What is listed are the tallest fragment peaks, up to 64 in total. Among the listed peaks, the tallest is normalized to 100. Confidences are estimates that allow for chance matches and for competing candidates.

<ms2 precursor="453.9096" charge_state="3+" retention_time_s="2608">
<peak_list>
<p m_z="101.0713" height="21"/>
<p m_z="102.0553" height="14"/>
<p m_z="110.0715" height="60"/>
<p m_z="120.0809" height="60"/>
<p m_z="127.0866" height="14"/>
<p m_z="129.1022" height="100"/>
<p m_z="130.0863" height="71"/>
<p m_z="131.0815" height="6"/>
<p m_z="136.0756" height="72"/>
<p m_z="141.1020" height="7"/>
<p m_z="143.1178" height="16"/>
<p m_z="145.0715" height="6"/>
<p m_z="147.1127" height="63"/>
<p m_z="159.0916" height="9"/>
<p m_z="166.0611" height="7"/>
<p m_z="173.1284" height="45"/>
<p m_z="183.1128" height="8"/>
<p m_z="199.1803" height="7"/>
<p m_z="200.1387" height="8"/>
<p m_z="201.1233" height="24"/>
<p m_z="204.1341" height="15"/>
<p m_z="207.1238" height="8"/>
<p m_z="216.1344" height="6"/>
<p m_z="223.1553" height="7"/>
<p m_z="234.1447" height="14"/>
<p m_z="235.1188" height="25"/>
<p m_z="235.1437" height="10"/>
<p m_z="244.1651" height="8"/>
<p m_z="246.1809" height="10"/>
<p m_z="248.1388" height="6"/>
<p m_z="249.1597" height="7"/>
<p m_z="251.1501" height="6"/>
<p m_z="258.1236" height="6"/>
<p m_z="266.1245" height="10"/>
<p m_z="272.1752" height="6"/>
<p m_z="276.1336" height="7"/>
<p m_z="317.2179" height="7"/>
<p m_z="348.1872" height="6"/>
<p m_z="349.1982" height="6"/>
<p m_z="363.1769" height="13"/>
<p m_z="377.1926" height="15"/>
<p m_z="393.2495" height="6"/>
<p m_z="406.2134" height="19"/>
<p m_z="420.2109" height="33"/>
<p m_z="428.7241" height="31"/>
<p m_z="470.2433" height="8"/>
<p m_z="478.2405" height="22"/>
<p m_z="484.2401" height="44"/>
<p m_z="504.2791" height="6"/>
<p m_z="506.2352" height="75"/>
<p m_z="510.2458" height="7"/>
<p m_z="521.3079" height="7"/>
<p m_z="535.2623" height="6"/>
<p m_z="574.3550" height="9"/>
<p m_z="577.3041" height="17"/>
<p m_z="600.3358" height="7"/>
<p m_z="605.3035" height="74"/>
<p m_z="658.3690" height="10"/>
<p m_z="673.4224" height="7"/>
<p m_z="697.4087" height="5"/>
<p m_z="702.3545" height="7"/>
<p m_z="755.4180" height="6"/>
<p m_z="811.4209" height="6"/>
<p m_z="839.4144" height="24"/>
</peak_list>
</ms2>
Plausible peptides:
#1 [Carbamidomethyl]-RYEVPHQFVK: 70%
#2 other: 30%
Observed mass: 1358.707 Da
Matched peaks: 101.0713 Imm-Q | 102.0553 Imm-E | 110.0715 Imm-H | 120.0809 Imm-F | 129.1022 y1-H2O | 130.0863 y1-NH3 | 136.0756 Imm-Y | 147.1127 y1 | 207.1238 int(PH-CO) | 235.1188 int(PH) | 246.1809 y2 | 248.1388 int(QF-CO) | 266.1245 int(HQ) | 276.1336 int(QF) | 349.1982 a2 | 363.1769 int(PHQ) | 377.1926 b2 | 393.2495 y3 | 420.2109 b6²⁺ | 478.2405 a3 | 484.2401 b7²⁺ | 504.2791 y4-NH3 | 506.2352 b3 | 510.2458 int(PHQF) | 521.3079 y4 | 605.3035 b4 | 658.3690 y5 | 702.3545 b5 | 755.4180 y6 | 811.4209 a6 | 839.4144 b6

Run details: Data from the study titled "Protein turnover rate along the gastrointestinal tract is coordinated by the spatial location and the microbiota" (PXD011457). The sample was prepared from Mus musculus. Experimental condition: fraction: SAX fraction pH 11. The enzyme used for digestion was trypsin. The experiment used HCD for fragmentation.